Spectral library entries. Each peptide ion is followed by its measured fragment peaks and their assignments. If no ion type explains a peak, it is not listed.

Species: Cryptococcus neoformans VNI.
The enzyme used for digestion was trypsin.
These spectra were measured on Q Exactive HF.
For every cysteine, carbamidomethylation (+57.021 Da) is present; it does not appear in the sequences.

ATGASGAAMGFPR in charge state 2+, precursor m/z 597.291
74.061 6 imm(T)
101.072 7 int GA-28
129.066 12 int GA
145.098 75 a2
155.082 16 b2-18
159.077 15 int TG
173.093 100 b2
175.120 11 y1
212.104 95 b3-18
216.099 19 int GAS
230.114 69 b3
255.146 13 y2-17
272.173 72 y2
273.157 59 a4
283.141 9 b4-18
287.136 10 int ASGA
301.152 55 b4
317.147 7 int TGAS
360.189 7 a5
370.173 29 b5-18
388.184 20 b5
419.242 20 y3
427.195 17 b6-18
445.206 9 b6
447.220 8 y9^2
476.263 76 y4
488.247 5 a7
498.233 20 b7-18
502.244 13 y11-18^2
511.250 7 y11^2
516.243 11 b7
561.774 8 y12^2
569.270 10 b8-18
587.282 6 b8
588.287 28 parent-18^2
607.304 54 y5
678.342 56 y6
749.379 17 y7
806.400 33 y8
893.432 22 y9
1021.496 5 y11
Est. probability: 99%

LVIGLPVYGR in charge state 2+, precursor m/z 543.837
70.066 17 imm(P)
72.081 18 imm(V)
86.097 100 imm(L/I)
136.076 2 imm(Y)
169.133 4 int PV-28
171.113 5 int IG
175.118 3 y1
185.165 75 a2
197.128 2 int PV
213.159 69 b2
232.140 2 y2
270.181 4 int VIG
284.196 16 int IGL
296.166 8 y5^2
326.243 4 b3
352.708 2 y6^2
355.270 7 a4
378.177 1 y3-17
383.264 27 b4
395.202 2 y3
468.353 6 a5
494.271 2 y4
496.350 3 b5
574.298 1 y5-17
591.324 79 y5
704.410 5 y6
761.429 19 y7
874.512 14 y8
Est. probability: 99%

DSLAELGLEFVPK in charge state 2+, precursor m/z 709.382
70.066 5 imm(P)
72.081 5 imm(V)
84.081 3 imm(K-17)
86.097 74 imm(L/I)
129.102 6 y1-18
147.113 8 y1
157.133 3 int LA-28
173.129 2 int SL-28
175.071 6 a2
185.055 3 b2-18
185.128 7 int LA
201.087 8 int AE
201.123 2 int SL
203.066 8 b2
226.155 7 y2-18
244.165 100 y2
254.151 2 int SLA-18
272.160 4 int SLA
288.155 3 a3
298.139 43 b3-18
300.155 5 int ELG
314.171 9 int LAE
316.150 38 b3
343.234 12 y3
369.177 3 b4-18
387.187 25 b4
447.223 2 int GLEF
488.236 3 a5
489.272 3 int LEFV
490.301 5 y4
498.220 7 b5-18
516.230 18 b5
601.321 2 a6
611.302 3 b6-18
619.345 6 y5
629.314 9 b6
732.427 5 y6
789.450 23 y7
799.421 3 b8
902.533 5 y8
1031.582 2 y9
Est. probability: 99%

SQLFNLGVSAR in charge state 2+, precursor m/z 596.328
60.045 12 a1
72.081 2 imm(V)
86.097 18 imm(L/I)
101.071 1 imm(Q)
120.081 3 imm(F)
175.119 4 y1
188.103 3 a2
198.086 2 b2-18
199.071 8 b2-17
216.098 100 b2
228.134 1 int NL
233.165 4 int LF-28
246.156 2 y2
261.159 3 int LF
301.186 1 a3
311.171 1 b3-18
312.155 3 b3-17
329.181 29 b3
333.188 12 y3
375.202 3 int LFN
432.256 5 y4
448.255 2 a4
476.249 2 b4
488.285 1 int LFNL
489.277 36 y5
573.265 3 b5-17
602.361 10 y6
703.377 1 b6
716.403 17 y7
863.471 12 y8
976.553 3 y9
Est. probability: 99%